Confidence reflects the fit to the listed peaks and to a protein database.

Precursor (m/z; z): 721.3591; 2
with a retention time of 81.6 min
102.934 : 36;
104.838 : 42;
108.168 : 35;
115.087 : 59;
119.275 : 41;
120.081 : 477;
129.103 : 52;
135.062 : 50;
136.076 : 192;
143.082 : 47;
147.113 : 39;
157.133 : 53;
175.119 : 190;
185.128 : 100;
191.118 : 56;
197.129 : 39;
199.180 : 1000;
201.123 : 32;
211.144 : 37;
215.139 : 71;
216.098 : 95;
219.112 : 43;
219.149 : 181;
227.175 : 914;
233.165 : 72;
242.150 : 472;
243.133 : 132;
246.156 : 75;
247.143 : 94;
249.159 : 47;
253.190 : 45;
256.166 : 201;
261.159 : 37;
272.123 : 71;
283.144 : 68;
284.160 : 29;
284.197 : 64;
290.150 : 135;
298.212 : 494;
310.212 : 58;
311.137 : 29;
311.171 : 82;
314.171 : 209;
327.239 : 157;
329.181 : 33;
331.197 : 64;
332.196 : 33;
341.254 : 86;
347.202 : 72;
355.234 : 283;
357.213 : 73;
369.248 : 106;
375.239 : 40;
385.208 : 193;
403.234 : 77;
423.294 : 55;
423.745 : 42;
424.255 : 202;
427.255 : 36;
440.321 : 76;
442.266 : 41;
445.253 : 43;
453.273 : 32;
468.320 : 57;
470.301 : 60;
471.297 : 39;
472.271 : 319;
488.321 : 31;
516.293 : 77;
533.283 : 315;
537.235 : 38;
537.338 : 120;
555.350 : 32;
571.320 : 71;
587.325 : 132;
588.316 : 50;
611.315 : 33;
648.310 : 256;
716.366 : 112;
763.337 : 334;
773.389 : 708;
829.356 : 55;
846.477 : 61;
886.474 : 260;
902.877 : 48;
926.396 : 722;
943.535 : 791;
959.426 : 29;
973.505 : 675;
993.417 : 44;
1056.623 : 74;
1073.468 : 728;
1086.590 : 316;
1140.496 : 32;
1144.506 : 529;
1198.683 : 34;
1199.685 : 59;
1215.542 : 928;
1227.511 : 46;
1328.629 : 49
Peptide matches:
* LLAAFYDDWTAR, near certain, 99%
Formula: C68H96N16O19; Cleavages seen: 11 of 11; Observed mass: 1440.704 Da; Residues the ladder does not order: none
Fragment assignments: 199.180 is a(2), 1215.542 is y(10), 227.175 is b(2), 1073.468 is y(8), 926.396 is y(7), 1144.506 is y(9), 298.212 is b(3), 120.081 is Imm-F, 763.337 is y(6), 533.283 is y(4), 648.310 is y(5), 256.166 is int LAA, 136.076 is Imm-Y, 175.119 is y(1), 290.150 is int AAF, 369.248 is b(4), 185.128 is int LA, 341.254 is a(4), 403.234 is int LAAF, 246.156 is y(2), 347.202 is y(3), 283.144 is int FY-CO, 115.087 is int AA-CO, 191.118 is int AF-CO, 157.133 is int LA-CO, 1328.629 is y(11), 143.082 is int AA, 219.112 is int AF, 537.235 is y(8)²⁺, 311.137 is int FY
Likely also present: AGLLLSIGEAAAQAR [z=2] - 242.150 is b(3), 355.234 is b(4), 445.253 is y(4), 468.320 is b(5), 516.293 is y(5), 555.350 is b(6), 587.325 is y(6), 716.366 is y(7), 773.389 is y(8), 886.474 is y(9), 973.505 is y(10), 1086.590 is y(11)

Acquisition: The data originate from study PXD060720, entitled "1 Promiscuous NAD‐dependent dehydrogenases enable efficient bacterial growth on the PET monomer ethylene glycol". The sample was obtained from Paracoccus denitrificans SD1. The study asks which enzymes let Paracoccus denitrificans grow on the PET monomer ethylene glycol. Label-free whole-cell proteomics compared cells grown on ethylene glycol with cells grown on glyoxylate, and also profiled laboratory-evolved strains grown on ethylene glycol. The sample: material: cells. The digestion used trypsin. Instrument: Orbitrap Exploris 480; fragmentation: HCD.